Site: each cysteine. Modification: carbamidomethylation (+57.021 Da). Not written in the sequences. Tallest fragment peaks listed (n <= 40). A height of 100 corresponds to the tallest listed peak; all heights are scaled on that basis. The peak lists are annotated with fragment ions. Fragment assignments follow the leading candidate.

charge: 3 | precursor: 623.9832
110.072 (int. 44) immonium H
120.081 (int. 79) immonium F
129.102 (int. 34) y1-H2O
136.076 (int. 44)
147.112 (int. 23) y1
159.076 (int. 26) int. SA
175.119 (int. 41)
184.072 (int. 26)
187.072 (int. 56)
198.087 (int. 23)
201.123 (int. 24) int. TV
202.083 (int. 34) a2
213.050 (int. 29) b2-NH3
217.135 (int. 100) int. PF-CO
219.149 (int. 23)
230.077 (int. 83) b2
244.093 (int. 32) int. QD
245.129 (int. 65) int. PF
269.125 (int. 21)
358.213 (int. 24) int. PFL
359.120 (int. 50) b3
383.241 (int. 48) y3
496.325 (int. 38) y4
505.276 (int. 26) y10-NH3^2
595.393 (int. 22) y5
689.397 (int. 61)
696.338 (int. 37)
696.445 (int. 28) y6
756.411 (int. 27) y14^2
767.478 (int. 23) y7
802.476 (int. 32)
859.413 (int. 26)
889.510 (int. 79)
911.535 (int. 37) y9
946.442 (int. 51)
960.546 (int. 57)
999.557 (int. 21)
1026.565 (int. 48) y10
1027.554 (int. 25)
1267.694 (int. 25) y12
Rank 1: NDEPFLQDGSATVLHVK 99%
Modifications: none | Formula: C82H128N22O28 | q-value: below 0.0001 | Source protein: Beta-galactosidase (TBG5, E3UVW7) | Residues: 494-510 | Observed mass: 1868.928 Da

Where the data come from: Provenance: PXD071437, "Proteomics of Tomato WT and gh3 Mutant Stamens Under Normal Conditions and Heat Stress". Sample organism: Solanum lycopersicum. Experimental condition: strain: Micro-Tom; material: stamens from 10 mm floral buds. Digestion of the proteins employed trypsin. The experiment used Q Exactive as its mass spectrometer.